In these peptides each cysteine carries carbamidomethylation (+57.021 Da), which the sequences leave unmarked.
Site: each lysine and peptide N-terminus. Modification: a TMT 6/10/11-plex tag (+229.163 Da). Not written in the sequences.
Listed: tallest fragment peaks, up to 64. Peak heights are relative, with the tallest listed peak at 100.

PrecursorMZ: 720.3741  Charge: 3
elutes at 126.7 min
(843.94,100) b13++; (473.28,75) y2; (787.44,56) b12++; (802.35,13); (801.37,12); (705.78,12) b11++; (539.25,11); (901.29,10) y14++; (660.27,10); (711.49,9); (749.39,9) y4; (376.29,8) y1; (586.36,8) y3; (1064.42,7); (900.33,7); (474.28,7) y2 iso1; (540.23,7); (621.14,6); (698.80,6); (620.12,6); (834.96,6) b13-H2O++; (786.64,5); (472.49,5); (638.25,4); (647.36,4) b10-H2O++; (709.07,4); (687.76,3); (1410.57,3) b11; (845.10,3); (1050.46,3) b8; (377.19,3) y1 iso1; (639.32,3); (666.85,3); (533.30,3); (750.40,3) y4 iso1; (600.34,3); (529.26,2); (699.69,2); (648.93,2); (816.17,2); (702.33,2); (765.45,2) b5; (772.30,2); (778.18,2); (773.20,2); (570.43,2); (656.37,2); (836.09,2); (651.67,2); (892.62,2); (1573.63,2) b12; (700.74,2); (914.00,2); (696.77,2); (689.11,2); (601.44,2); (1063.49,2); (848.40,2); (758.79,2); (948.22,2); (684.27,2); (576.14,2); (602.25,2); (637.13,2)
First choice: EGYQ[Deamidated]GDGLTCVYIPK
Assignment confidence: 90%
Could also be: none
Mods: deamidation on Q4
Formula: C91[13C]8H153N19[15N]2O30S
Theoretical neutral mass: 2158.1022 Da
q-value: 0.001
Species: Homo sapiens
Residues whose order the peaks leave open: G2-G5, D6-L8, T9-V11

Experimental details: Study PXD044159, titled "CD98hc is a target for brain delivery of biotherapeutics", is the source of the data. The biological material was derived from Homo sapiens. The peptides come from proteins digested with trypsin. The peptide ions were fragmented by CID; the mass spectrometer was Orbitrap Fusion. Fragment m/z values are accurate only to about 0.5.